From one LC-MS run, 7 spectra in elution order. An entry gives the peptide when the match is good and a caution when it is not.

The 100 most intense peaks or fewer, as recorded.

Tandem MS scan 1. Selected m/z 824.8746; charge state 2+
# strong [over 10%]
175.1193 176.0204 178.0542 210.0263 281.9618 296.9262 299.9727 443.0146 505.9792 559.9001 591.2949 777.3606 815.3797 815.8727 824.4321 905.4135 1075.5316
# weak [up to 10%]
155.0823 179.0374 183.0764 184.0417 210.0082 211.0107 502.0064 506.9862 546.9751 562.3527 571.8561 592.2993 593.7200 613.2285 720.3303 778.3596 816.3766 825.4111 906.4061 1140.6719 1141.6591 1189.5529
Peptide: QADGSNGLQGEGPFDR as its M+1 isotope 0.90
Matched intensity: 32% | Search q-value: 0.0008
What each peak is: 815.8727 is prec-NH3++, 777.3606 is y7, 591.2949 is y5, 905.4135 is y8, 815.3797 is prec-H2O++, 1075.5316 is y10, 175.1193 is y1, 778.3596 is y7 isotope, 816.3766 is prec-NH3++ isotope, 1189.5529 is y11, 592.2993 is y5 isotope, 613.2285 is b7-NH3, 183.0764 is b2-NH3, 720.3303 is y6

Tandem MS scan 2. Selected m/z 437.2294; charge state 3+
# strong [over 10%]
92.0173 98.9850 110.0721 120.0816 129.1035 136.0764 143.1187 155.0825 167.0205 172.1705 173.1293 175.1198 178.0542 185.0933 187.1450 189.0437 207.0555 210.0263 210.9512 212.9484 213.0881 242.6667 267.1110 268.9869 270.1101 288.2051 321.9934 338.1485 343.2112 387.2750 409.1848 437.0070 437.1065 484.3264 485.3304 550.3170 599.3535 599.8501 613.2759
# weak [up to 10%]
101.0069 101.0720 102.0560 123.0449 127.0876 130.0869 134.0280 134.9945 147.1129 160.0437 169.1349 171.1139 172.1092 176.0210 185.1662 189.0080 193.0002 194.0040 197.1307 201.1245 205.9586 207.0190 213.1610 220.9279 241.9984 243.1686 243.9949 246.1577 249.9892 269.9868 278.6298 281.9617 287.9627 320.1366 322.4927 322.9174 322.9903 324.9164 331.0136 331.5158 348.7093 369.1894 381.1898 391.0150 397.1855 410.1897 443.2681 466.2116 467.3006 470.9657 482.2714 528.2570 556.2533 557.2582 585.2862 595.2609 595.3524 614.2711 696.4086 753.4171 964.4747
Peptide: HEAAFGPDPVLR as its M+1 isotope 0.99
Matched intensity: 40% | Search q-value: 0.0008
What each peak is: 484.3264 is y4, 120.0816 is immonium F, 110.0721 is immonium H, 409.1848 is b4, 485.3304 is y4 isotope, 175.1198 is y1, 613.2759 is b6, 242.6667 is y4++, 267.1110 is b2, 599.3535 is y5, 270.1101 is internal GPD, 387.2750 is y3, 288.2051 is y2, 338.1485 is b3, 410.1897 is b4 isotope, 556.2533 is b5, 102.0560 is immonium E, 320.1366 is b3-H2O, 528.2570 is a5, 467.3006 is y4-NH3, 348.7093 is y6++, 381.1898 is a4, 696.4086 is y6, 243.1686 is y4++ isotope, 595.2609 is b6-H2O, 557.2582 is b5 isotope, 278.6298 is b5++

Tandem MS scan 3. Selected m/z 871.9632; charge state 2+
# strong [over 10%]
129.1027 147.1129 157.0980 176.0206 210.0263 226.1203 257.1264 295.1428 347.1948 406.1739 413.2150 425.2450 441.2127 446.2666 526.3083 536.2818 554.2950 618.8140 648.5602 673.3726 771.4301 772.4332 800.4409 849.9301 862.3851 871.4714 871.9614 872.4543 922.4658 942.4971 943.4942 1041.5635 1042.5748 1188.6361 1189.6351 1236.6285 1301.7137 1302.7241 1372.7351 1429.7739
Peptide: SPQGALFVGNPEVVAEK as its M+1 isotope 0.99
Matched intensity: 68% | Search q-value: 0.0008
What each peak is: 942.4971 is y9, 1041.5635 is y10, 871.4714 is prec++, 771.4301 is y7, 441.2127 is b5, 1188.6361 is y11, 1189.6351 is y11 isotope, 1301.7137 is y12, 1302.7241 is y12 isotope, 157.0980 is a2, 943.4942 is y9 isotope, 446.2666 is y4, 1042.5748 is y10 isotope, 226.1203 is internal PQ, 147.1129 is y1, 1429.7739 is y14, 347.1948 is y3, 800.4409 is b8, 536.2818 is b6-H2O, 413.2150 is a5, 295.1428 is b3-H2O, 554.2950 is b6, 772.4332 is y7 isotope, 1372.7351 is y13, 129.1027 is y1-H2O, 425.2450 is internal PEVV, 257.1264 is internal QGA

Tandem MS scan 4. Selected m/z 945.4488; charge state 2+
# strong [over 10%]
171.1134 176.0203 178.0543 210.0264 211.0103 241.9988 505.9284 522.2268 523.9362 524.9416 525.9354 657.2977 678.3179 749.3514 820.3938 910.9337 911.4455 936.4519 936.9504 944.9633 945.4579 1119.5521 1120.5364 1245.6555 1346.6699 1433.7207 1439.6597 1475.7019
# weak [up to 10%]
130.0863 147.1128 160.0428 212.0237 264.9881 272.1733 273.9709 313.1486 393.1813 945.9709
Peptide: TPNTENLGLEAAGVEMDK as its M+1 isotope 0.98
Matched intensity: 27% | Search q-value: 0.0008
What each peak is: 1119.5521 is y11, 820.3938 is y8, 678.3179 is y6, 522.2268 is y4, 936.4519 is prec-NH3++, 936.9504 is prec-NH3++ isotope, 1346.6699 is y13, 657.2977 is b6, 1475.7019 is y14, 749.3514 is y7, 171.1134 is a2, 393.1813 is y3, 147.1128 is y1, 313.1486 is b3, 130.0863 is y1-NH3

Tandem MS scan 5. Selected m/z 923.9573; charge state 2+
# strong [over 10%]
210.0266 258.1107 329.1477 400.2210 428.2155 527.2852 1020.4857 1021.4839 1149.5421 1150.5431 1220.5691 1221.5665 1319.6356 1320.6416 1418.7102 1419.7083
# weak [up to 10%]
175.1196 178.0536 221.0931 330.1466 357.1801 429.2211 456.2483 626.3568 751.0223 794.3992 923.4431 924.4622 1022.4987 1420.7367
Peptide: AADAVVVAEPEPMEYVR as its M+1 isotope 0.99
Matched intensity: 85% | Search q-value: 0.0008
What each peak is: 1020.4857 is y8, 1021.4839 is y8 isotope, 1319.6356 is y11, 1220.5691 is y10, 527.2852 is b6, 428.2155 is b5, 1320.6416 is y11 isotope, 1221.5665 is y10 isotope, 1418.7102 is y12, 1149.5421 is y9, 1419.7083 is y12 isotope, 258.1107 is b3, 329.1477 is b4, 400.2210 is a5, 1150.5431 is y9 isotope, 794.3992 is y6, 626.3568 is b7, 357.1801 is internal ADAV, 175.1196 is y1, 429.2211 is b5 isotope

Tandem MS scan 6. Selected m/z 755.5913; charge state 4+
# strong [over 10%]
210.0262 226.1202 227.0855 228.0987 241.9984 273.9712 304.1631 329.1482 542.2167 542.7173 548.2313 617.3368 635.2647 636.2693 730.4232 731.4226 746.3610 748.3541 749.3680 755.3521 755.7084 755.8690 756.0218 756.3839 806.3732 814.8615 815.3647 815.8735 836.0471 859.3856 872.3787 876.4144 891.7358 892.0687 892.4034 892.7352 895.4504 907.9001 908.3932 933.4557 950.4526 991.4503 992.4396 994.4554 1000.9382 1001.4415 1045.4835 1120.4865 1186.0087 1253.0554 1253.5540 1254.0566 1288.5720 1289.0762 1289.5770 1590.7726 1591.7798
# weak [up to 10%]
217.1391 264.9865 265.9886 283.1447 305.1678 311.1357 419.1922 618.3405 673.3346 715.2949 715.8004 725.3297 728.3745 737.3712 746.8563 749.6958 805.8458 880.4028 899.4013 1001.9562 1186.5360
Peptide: SASTPAGGGSFVWADPFLIEDQLSEDER, carrying a potassium ion in place of a proton (+37.956 Da) at an undetermined site 0.90
What each peak is: 304.1631 is y2, 635.2647 is y5, 1000.9382 is y16++, 1253.5540 is y22++ isotope, 748.3541 is y6, 228.0987 is b3-H2O, 1001.4415 is y16++ isotope, 859.3856 is y7-NH3, 1289.0762 is y23++ isotope, 876.4144 is y7, 907.9001 is y15++, 992.4396 is y16-NH3++, 1253.0554 is y22++, 329.1482 is b4-H2O, 1288.5720 is y23++, 991.4503 is y8, 636.2693 is y5 isotope, 1120.4865 is y9, 548.2313 is y4, 1254.0566 is y22++ 2nd isotope, 1289.5770 is y23++ 2nd isotope, 226.1202 is internal PAG, 872.3787 is y14++, 1590.7726 is y13, 1591.7798 is y13 isotope, 899.4013 is y15-NH3++, 419.1922 is y3, 305.1678 is y2 isotope

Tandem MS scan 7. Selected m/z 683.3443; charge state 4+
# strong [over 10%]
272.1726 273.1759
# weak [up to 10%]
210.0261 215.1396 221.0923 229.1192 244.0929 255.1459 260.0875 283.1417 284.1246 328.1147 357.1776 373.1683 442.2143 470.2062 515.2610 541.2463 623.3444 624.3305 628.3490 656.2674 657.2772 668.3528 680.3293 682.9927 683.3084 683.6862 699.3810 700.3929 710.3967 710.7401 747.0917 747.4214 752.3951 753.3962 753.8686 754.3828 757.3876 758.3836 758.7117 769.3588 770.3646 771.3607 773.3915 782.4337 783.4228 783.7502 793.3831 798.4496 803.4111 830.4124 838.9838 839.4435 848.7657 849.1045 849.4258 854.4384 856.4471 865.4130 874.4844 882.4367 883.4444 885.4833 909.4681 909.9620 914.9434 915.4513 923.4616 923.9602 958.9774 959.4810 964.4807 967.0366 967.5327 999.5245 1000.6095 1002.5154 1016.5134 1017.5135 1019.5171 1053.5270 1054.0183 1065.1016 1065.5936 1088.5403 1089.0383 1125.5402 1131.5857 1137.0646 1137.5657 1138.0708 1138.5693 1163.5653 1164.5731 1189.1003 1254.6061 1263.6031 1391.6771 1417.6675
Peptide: NAPADWADLLKDEYKNSVALAGDPR as its M+1 isotope 0.80; else N[Deamidated]APADWADLLKDEYKNSVALAGDPR 0.10
Deamidation and a 13C precursor both add about 1 Da.
What each peak is, assuming the first: 272.1726 is y2, 273.1759 is y2 isotope, 699.3810 is y7, 284.1246 is internal PAD, 515.2610 is y5, 656.2674 is internal PADWAD, 628.3490 is y6, 999.5245 is y10, 885.4833 is y9, 470.2062 is internal PADW, 798.4496 is y8, 541.2463 is internal PADWA, 255.1459 is a3, 1163.5653 is b22-NH3++, 244.0929 is internal AGD, 357.1776 is internal LAGD, 283.1417 is b3, 848.7657 is y23+++, 229.1192 is internal DL, 849.1045 is y23+++ isotope

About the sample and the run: Digestion protease: trypsin. Acquisition instrument: Q Exactive.